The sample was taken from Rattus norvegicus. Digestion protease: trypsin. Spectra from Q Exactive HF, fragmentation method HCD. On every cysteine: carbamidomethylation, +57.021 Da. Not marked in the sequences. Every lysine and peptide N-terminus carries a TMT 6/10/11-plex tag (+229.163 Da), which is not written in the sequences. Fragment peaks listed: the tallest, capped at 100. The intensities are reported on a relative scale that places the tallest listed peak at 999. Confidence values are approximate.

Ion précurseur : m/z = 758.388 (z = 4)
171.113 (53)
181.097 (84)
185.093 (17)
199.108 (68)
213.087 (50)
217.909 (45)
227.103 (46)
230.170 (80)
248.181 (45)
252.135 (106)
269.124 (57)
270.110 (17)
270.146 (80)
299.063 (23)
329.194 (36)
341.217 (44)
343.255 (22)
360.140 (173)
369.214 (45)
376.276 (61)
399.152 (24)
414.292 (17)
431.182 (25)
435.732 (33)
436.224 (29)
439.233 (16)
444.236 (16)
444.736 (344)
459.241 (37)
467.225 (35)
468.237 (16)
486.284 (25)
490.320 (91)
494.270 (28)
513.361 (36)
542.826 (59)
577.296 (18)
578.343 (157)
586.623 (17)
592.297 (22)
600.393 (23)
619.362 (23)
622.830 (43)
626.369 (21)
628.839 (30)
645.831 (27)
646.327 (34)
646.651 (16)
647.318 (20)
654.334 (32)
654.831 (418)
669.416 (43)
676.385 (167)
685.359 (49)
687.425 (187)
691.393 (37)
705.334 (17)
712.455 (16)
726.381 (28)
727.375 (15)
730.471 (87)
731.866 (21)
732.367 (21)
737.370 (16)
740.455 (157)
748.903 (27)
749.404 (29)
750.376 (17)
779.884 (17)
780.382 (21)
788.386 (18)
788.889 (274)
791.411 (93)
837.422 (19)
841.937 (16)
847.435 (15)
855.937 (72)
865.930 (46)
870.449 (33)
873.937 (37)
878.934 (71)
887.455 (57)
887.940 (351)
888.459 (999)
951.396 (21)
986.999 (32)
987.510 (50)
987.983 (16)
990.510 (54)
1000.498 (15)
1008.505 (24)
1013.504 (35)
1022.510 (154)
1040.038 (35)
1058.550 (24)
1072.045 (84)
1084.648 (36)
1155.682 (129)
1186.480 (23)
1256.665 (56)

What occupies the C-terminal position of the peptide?
Lysine (K)

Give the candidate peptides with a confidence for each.
GGDM[Oxidation]SEEKPGNPTPTAVPDGENK
Confidence: 0.99

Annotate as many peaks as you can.
888.46 (y6), 654.83 (b8 2+), 887.94 (b13 2+), 444.74 (y6 2+), 788.89 (b11 2+), 676.39 (y4), 1022.51 (b16 2+), 252.14 (int. PTA-H2O), 791.41 (y5), 490.32 (y2), 181.10 (int. PT-H2O), 1072.05 (b17 2+), 270.15 (int. PTA), 230.17 (whole tag), 878.93 (b13-H2O 2+), 199.11 (int. PT), 376.28 (y1), 269.12 (int. PGN), 1256.67 (y10), 171.11 (int. AV), 213.09 (int. PD), 369.21 (int. PTAV), 459.24 (b3), 467.23 (int. PGNPT), 1013.50 (b16-H2O 2+), 435.73 (y6-H2O 2+), 870.45 (y6-H2O), 628.84 (y10 2+), 436.22 (y6-NH3 2+), 494.27 (y7 2+), 645.83 (b8-H2O 2+), 399.15 (int. PDGE), 619.36 (y3), 780.38 (b11-NH3 2+), 732.37 (b10 2+ 13C), 951.40 (b7), 731.87 (b10 2+), 837.42 (b12 2+), 270.11 (int. PDG), 185.09 (int. PD-CO), 779.88 (b11-H2O 2+)

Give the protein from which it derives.
Thioredoxin-related transmembrane protein 2 (Tmx2, Q5XIK2), residues 270 to 292.

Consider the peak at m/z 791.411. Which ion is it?
m/z 791.411 is labelled y5, which refers to the last 5 residues (DGENK), charge 1+.

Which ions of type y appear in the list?
y1, y2, y3, y4, y5, y6, y7 and y10.